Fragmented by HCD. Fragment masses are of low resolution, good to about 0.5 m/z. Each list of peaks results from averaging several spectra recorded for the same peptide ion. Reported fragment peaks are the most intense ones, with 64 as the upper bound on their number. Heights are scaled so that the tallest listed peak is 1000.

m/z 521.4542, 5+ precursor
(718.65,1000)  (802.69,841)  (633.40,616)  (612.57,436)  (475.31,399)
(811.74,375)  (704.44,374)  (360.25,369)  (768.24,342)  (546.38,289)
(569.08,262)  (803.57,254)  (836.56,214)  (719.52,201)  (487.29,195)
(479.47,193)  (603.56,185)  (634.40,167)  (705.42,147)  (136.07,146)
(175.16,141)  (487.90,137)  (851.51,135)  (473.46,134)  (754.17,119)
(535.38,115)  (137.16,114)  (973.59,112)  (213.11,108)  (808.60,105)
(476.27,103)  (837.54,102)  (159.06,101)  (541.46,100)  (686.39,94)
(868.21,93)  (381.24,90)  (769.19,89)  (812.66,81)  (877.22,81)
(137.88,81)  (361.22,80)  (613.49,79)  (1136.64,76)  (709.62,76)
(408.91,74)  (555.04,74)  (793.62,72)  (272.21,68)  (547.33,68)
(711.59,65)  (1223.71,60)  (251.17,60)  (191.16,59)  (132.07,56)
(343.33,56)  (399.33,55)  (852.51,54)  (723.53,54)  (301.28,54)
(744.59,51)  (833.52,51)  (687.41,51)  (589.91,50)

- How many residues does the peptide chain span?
  24 residues in total.

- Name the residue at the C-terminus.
  Residue: arginine (R).

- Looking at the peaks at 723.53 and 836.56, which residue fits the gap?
  The match is leucine or isoleucine (L/I): gap 113.03, residue mass 113.08.

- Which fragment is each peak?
  y1+ at 175.16, y3+ at 360.25, y4+ at 475.31, y5+ at 546.38, y6+ at 633.40, y7+ at 704.44, y8+ at 851.51, b5+ at 535.38, b7+ at 723.53, b8+ at 836.56, b9+ at 973.59, b9++ at 487.29, b10+ at 1136.64, b10++ at 569.08, b11+ at 1223.71, b11++ at 612.57, b13++ at 718.65, b13+++ at 479.47, b14++ at 768.24, b15++ at 811.74, b15+++ at 541.46, b16++ at 877.22, y2-NH3+ at 272.21, y3-NH3+ at 343.33, y7-H2O+ at 686.39, y8-H2O+ at 833.52, b13-H2O++ at 709.62, b15-H2O++ at 802.69, b16-H2O++ at 868.21, a8+ at 808.60, Imm-Y at 136.07, y3+ 13C at 361.22, y4+ 13C at 476.27, y5+ 13C at 547.33, y6+ 13C at 634.40, b8+ 13C at 837.54, y8+ 13C at 852.51

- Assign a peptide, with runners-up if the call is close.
  HRGAITSIHYSPDVSMFASADANR
Match probability: 0.99

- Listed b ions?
  b5, b7, b8, b9, b10, b11, b13, b14, b15 and b16.

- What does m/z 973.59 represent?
  m/z 973.59 is due to b9+, that is, the first 9 residues (HRGAITSIH), charge 1+.

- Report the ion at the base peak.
  m/z 718.65 = b13++; the first 13 residues (HRGAITSIHYSPD), charge 2+.

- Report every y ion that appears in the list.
  y1, y3, y4, y5, y6, y7 and y8.